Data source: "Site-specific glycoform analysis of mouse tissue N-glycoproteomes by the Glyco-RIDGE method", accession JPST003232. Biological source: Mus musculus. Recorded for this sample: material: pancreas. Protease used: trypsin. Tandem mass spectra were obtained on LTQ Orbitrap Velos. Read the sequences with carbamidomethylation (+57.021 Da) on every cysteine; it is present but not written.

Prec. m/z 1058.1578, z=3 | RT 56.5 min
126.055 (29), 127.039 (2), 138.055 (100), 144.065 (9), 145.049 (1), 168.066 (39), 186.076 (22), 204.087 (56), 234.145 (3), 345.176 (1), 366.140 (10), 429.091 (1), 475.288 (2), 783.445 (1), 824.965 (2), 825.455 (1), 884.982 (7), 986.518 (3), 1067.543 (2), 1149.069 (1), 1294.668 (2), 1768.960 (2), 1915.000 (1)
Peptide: unknown
Observed mass: 3171.452 Da